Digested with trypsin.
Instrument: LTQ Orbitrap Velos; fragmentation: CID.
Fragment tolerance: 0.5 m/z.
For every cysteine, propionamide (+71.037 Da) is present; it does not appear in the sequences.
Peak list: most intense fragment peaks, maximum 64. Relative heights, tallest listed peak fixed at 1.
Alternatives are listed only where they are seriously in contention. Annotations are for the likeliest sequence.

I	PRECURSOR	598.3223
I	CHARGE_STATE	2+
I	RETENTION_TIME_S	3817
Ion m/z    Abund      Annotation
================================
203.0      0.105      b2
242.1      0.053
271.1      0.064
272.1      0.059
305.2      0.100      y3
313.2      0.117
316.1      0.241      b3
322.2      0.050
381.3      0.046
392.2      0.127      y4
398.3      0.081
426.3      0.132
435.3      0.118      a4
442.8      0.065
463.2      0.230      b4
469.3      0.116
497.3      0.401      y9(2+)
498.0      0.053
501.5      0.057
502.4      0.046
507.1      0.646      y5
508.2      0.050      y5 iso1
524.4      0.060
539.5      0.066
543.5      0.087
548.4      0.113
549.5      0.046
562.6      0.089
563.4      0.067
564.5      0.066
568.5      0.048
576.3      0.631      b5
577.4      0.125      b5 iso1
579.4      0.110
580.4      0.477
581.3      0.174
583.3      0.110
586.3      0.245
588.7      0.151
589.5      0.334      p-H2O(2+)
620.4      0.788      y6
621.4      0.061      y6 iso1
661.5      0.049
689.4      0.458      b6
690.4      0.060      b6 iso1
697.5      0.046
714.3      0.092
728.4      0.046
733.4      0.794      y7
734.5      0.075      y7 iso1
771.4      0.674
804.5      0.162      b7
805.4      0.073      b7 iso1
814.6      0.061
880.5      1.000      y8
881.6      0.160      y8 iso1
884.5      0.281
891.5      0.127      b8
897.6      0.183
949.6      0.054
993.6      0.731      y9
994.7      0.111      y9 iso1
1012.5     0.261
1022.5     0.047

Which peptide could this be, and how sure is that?
- AMLFLLDSSAK, almost certain, 99%

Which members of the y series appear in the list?
y3, y4, y5, y6, y7, y8 and y9.

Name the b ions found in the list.
b2, b3, b4, b5, b6, b7 and b8.

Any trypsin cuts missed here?
The peptide contains none.